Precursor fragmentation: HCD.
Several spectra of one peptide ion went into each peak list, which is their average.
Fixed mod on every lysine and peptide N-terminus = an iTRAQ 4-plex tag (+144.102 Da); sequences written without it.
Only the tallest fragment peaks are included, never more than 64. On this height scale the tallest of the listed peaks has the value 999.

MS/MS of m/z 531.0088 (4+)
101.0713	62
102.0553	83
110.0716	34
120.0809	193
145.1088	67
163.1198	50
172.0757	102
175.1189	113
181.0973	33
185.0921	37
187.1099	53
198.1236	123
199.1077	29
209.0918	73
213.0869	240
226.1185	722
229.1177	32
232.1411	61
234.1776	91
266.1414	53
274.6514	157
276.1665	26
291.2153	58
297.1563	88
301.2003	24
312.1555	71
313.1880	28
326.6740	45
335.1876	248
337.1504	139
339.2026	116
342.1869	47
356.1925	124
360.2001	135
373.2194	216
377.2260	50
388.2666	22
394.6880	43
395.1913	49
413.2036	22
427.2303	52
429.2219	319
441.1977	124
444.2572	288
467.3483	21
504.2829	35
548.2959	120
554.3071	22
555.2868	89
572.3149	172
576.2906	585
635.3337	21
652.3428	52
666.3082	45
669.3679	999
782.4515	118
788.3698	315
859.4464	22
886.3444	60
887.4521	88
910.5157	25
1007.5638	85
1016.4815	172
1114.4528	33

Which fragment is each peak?
175.12 (y1), 276.17 (y2), 373.22 (y3), 444.26 (y4), 572.31 (y5), 669.37 (y6), 335.19 (y6++), 782.45 (y7), 910.52 (y8), 1007.56 (y9), 504.28 (y9++), 232.14 (b1), 360.20 (b2), 886.34 (b6), 1114.45 (b8), 356.19 (y3-NH3), 427.23 (y4-NH3), 554.31 (y5-H2O), 555.29 (y5-NH3), 652.34 (y6-NH3), 326.67 (y6-NH3++), 342.19 (b2-H2O), 429.22 (b3-H3PO4), 576.29 (b4-H3PO4), 788.37 (b6-H3PO4), 1016.48 (b8-H3PO4), 181.10 (int PT-H2O), 185.09 (int PD-CO), 198.12 (int PQ-CO), 199.11 (int PT), 213.09 (int PD), 226.12 (int PQ), 229.12 (int VE), 297.16 (int PQA), 312.16 (int PDV), 339.20 (int PQL), 441.20 (int PDVE), 666.31 (int PDVEPQ), 101.07 (immonium Q), 102.06 (immonium E), 120.08 (immonium F), 145.11 (whole tag)

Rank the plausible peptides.
SQS(+79.97)FPDVEPQLPQAPTR
P(correct): 0.99

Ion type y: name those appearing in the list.
y1, y2, y3, y4, y5, y6, y7, y8 and y9.

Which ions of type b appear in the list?
b1, b2, b6 and b8.

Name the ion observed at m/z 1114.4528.
The ion at m/z 1114.4528 is b8, corresponding to the first 8 residues (SQSFPDVE), charge 1+.

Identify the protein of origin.
Tensin-1 (Tns1, E9Q0S6), residues 790 to 806.